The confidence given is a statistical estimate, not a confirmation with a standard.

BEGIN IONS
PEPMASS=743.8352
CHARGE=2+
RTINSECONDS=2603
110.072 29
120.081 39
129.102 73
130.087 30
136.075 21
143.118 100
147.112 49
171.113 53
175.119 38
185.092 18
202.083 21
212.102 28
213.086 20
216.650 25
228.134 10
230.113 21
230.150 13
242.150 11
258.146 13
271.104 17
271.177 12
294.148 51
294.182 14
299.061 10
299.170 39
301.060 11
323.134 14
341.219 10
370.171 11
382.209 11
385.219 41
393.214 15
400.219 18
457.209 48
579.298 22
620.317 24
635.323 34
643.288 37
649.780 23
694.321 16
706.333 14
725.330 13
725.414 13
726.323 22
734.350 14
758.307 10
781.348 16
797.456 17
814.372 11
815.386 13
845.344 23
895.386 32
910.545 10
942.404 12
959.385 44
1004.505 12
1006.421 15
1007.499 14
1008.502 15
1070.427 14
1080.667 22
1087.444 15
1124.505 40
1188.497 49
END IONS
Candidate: GLQTQNSDWYM(+15.99)K
How sure: confident, 99%
Calculated monoisotopic mass: 1485.6558 Da
Error: +0.0 ppm
Bonds covered: 10 of 11
Residues whose order the peaks leave open: G1-L2
Peaks accounted for:
- 129.10: y1-H2O
- 130.09: y1-NH3
- 136.08: Imm-Y
- 143.12: a2
- 147.11: y1
- 171.11: b2
- 202.08: internal NS
- 212.10: internal QT-H2O
- 230.11: internal QT
- 230.15: y2-CH4SO
- 242.15: internal LQ
- 271.18: a3
- 294.15: y2
- 299.17: b3
- 382.21: b4-H2O
- 393.21: y3-CH4SO
- 400.22: b4
- 457.21: y3
- 643.29: y4
- 649.78: y10-H2O^2
- 694.32: y5-CH4SO
- 758.31: y5
- 781.35: y6-CH4SO
- 845.34: y6
- 895.39: y7-CH4SO
- 959.39: y7
- 1070.43: y8-NH3
- 1087.44: y8
- 1188.50: y9

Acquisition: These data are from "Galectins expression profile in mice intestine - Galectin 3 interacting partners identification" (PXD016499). The origin of the sample is Mus musculus. Sample conditions: strain: C57BL/6; material: jejunum enterocytes. Enzymatic digestion was performed using trypsin. Dissociation method: HCD.